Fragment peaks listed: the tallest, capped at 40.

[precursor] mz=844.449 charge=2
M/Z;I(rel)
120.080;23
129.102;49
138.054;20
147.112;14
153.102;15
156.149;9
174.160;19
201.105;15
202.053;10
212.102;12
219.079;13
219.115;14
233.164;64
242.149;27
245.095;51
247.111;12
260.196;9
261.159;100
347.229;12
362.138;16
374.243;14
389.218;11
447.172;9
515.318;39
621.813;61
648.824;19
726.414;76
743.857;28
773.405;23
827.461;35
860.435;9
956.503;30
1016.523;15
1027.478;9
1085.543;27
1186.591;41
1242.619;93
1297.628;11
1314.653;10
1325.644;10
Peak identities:
ion	m/z
Imm-F	120.080
y1-H2O	129.102
y1	147.112
int PN	212.102
a2	233.164
int IQ	242.149
y2	260.196
b2	261.159
y3	347.229
b3	374.243
int FIQ	389.218
y5	515.318
y12-H2O++	648.824
y7	726.414
y8	827.461
y9	956.503
y10	1085.543
y11	1186.591
y12-NH3	1297.628
y12	1314.653
ID: LFIQTEETPNPASLK, very strong, 99%
Modified residues: none; Molecular formula: C76H122N18O25; Monoisotopic mass: 1686.8829 Da; Intensity explained: 58%; Backbone bonds with an ion: 11 of 14; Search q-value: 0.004; Precursor neutral mass: 1686.883 Da; Peptide ends: one end was not made by the enzyme; Order not shown by the fragments: L1-F2, P9-N10, P11-A12

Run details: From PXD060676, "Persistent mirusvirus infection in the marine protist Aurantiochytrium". The sample: organism: Aurantiochytrium limacinum; strain: ATCC MYA-1381. Digestion protease: trypsin. Which instrument and fragmentation? Orbitrap Fusion Lumos and HCD.